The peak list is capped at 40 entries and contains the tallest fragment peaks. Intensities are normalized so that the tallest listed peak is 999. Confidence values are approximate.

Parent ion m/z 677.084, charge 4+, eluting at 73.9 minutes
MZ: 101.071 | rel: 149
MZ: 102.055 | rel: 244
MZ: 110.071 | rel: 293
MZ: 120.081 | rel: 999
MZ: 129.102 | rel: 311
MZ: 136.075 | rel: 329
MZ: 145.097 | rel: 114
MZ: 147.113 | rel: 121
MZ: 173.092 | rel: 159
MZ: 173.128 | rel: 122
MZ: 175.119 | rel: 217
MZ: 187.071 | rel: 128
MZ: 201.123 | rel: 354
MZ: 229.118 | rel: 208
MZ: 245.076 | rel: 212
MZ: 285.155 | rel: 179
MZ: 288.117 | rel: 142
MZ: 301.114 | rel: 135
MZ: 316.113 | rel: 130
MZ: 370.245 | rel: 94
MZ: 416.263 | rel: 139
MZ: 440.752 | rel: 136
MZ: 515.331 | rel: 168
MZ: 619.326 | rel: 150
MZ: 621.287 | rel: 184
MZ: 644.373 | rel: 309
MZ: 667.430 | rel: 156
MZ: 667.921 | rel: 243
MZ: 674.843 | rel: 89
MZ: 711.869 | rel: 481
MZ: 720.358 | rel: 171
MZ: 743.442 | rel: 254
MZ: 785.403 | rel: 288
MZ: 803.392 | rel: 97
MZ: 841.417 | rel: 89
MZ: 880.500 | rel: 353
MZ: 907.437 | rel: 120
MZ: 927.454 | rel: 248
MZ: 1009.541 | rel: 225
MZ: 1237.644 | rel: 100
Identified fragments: {"imm(F)": 120.081, "y12(2+)": 711.869, "internal VT": 201.123, "y7": 880.500, "y5": 644.373, "imm(H)": 110.071, "y13(2+)": 785.403, "y6": 743.442, "imm(E)": 102.055, "y8": 1009.541, "y1": 175.119, "internal DE": 245.076, "internal DL": 229.118, "b5": 621.287, "b6": 720.358, "y4": 515.331, "internal TA": 173.092, "y10(2+)": 619.326, "imm(Q)": 101.071, "internal TAD": 288.117, "y3": 416.263, "y7(2+)": 440.752, "internal GQD": 301.114, "internal ADE": 316.113, "internal AD": 187.071, "internal VT-CO": 173.128, "y15(2+)": 907.437, "internal TA-CO": 145.097, "y10": 1237.644, "b7-H2O": 803.392, "y14-NH3(2+)": 841.417, "y11-NH3(2+)": 674.843}
First choice: DKETFVTADEFGQDLEHVEVLQR - very strong, 98%
Modifications: none
Molecular formula: C118H181N31O42
Calculated mass: 2704.2980 Da
Explained intensity: 81%
Cleavages seen: 13 of 22
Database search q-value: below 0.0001
Source protein: Spectrin alpha chain (alpha-Spec, P13395)
Location: 170-192
Taxon: Drosophila melanogaster
Observed mass: 2704.307 Da
Residues whose order the peaks leave open: D1-F5, T7-A8, D9-E10, G12-Q13, D14-L15, L21-Q22

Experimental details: Organism of origin: Drosophila melanogaster. Enzyme: trypsin. MS2 spectra: HCD, acquired on Q Exactive.